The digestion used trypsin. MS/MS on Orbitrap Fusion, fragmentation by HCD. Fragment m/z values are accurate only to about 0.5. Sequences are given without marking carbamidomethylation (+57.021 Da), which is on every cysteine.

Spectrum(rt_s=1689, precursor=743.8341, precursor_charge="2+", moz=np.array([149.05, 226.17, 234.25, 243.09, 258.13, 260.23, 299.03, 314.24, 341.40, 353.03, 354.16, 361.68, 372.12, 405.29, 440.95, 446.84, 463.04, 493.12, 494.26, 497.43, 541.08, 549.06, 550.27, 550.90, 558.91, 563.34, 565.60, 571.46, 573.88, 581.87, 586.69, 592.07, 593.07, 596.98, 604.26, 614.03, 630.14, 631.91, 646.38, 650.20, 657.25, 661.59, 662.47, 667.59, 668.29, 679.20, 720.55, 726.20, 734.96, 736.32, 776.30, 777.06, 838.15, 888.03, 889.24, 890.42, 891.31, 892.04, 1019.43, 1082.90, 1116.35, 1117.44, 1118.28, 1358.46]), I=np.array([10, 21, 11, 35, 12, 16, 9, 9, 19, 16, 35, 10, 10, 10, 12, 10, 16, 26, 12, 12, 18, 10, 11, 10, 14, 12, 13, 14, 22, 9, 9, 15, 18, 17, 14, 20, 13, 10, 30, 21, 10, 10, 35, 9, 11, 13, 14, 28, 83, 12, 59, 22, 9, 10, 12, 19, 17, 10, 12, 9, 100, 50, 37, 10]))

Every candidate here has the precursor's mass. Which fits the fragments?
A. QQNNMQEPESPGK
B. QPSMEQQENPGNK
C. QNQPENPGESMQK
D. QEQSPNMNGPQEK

QNQPENPGESMQK, listed as C. The b and y ions that match come to 5 for A, 2 for B, 10 for C and 3 for D.

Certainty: confident, 99%
Annotation: 243.09: b2 | 258.13: y2-NH3 | 353.03: b3-H2O | 354.16: b3-NH3 | 493.12: y4 | 558.91: y10++ | 596.98: b5 | 604.26: y5-H2O | 679.20: y6 | 734.96: prec-H2O++ | 776.30: y7 | 890.42: y8 | 1019.43: y9 | 1116.35: y10 | 1117.44: y10 13C | 1358.46: y12